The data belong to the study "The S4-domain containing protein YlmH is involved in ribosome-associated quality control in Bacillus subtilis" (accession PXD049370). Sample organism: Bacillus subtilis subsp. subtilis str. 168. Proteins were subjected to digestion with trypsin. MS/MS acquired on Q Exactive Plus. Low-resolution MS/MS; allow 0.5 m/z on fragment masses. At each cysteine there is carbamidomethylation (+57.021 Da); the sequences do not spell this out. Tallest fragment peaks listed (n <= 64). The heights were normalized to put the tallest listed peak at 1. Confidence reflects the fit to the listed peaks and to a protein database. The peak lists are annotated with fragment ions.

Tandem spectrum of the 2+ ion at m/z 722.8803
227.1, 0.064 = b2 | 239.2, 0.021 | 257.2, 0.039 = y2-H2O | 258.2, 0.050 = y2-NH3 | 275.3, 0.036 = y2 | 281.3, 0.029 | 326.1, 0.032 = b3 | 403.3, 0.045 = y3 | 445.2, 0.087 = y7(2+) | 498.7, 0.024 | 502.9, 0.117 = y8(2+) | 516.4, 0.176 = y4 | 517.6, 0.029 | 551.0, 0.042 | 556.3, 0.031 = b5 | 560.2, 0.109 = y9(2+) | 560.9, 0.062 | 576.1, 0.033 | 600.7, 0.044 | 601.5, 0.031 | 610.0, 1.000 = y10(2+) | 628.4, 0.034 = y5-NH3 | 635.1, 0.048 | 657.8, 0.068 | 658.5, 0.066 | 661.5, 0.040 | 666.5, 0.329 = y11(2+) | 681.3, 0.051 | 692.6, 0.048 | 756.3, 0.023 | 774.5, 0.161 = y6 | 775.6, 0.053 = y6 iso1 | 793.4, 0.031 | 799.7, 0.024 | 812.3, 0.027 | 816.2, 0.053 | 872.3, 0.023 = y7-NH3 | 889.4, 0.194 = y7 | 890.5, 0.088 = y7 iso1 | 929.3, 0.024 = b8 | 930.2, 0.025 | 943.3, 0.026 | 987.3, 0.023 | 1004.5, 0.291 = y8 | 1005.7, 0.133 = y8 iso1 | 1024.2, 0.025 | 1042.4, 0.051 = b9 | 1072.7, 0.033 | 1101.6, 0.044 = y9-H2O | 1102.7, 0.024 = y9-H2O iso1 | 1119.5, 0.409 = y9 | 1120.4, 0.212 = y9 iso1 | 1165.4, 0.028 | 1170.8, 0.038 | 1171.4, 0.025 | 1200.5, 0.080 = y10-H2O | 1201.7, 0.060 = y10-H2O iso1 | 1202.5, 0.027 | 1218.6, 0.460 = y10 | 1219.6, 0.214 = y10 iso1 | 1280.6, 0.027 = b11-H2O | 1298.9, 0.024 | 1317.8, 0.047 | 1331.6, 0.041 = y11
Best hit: ILVDDDEELKQK
How sure: very high
Lower-ranked matches: none
Formula: C62H105N15O24; Precursor error: +0.2 ppm; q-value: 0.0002